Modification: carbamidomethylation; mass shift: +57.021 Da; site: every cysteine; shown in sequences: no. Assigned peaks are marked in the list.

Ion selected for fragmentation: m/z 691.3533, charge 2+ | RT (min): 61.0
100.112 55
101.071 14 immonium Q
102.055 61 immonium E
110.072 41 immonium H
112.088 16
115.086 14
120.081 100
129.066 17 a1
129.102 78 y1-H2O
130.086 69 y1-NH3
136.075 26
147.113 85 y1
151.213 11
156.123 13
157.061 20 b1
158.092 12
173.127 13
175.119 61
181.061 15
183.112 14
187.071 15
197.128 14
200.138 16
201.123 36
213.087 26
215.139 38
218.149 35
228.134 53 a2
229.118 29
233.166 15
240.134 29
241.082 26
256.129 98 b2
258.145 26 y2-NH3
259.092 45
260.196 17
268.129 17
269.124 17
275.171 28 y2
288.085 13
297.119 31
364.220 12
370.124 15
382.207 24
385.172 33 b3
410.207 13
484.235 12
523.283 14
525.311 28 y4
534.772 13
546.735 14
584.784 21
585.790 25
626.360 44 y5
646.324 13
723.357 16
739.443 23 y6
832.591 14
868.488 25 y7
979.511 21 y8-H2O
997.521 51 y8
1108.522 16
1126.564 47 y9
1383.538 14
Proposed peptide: (+27.99)-QVEEELTHLQK
Reliability: highly likely
Competing matches: none found
Mods: formylation on the N-terminus
Molecular formula: C59H96N16O22
Precursor error: +2.6 ppm
Explained intensity: 46%
Cleavages seen: 9 of 10
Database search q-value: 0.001
Source protein: Isoform 2 of Tropomyosin alpha-4 chain (TPM4, P67936-2)
Residues: 38-48
Neutral mass: 1380.692 Da

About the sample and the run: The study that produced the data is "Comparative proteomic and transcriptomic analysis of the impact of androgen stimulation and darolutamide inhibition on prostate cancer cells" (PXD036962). Sample origin: Homo sapiens. Conditions of this sample: strain: VCaP; material: prostate cancer cell line. The digest was prepared with trypsin. Instrument: Q Exactive Plus, HCD.